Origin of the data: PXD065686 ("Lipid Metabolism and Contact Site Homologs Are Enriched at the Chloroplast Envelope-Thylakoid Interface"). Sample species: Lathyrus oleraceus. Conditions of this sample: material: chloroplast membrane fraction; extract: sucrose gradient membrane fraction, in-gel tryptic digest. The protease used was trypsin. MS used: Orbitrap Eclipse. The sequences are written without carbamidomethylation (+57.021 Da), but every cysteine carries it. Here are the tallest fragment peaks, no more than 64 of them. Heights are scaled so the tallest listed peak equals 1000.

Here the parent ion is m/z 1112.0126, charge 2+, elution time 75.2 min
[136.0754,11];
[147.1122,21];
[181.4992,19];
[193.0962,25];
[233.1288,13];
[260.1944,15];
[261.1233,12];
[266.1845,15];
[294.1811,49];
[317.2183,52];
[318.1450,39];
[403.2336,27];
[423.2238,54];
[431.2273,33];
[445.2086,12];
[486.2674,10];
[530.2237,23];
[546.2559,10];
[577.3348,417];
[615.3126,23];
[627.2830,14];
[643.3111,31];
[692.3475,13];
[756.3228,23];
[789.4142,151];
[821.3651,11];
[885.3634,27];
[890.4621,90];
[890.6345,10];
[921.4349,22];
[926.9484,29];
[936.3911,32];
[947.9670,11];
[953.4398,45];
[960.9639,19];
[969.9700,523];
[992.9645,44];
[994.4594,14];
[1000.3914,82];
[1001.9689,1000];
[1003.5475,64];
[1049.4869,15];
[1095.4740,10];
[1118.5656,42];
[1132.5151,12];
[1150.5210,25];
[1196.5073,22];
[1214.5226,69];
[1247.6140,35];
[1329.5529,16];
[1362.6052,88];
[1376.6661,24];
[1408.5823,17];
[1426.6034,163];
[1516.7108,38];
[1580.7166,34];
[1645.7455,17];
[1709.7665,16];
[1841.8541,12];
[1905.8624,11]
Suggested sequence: GYPPVEGM(+15.99)EEDITPDPYGIK (prob. 99%)
Formula: C99H147N21O35S; Calculated mass: 2222.0089 Da; Precursor mass error: +0.8 ppm; Matched intensity: 78%; Bond coverage: 14 of 19; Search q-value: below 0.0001; Protein: Fructokinase-like 2 (KIW84_023860, A0A9D4YIK8); Residues: 551-570; Residues the ladder does not order: G1-Y2, P4-V5, G7-M8, P14-D15, P16-Y17
Peak labels: 136.0754 immonium Y; 147.1122 y1; 193.0962 a2; 233.1288 int. YP-CO; 260.1944 y2; 261.1233 int. YP; 294.1811 int. PPV; 317.2183 y3; 318.1450 b3; 423.2238 int. PPVE; 431.2273 int. PYGI; 530.2237 int. PVEGM(+15.99); 577.3348 y5; 615.3126 y11-H2O++; 627.2830 int. PPVEGM(+15.99); 643.3111 b6; 789.4142 y7; 890.4621 y8; 953.4398 y17++; 969.9700 y18-CH4SO++; 992.9645 y18-H2O++; 1001.9689 y18++; 1003.5475 y9; 1118.5656 y10; 1247.6140 y11; 1376.6661 y12; 1516.7108 y14-CH4SO; 1580.7166 y14; 1709.7665 y15; 1905.8624 y17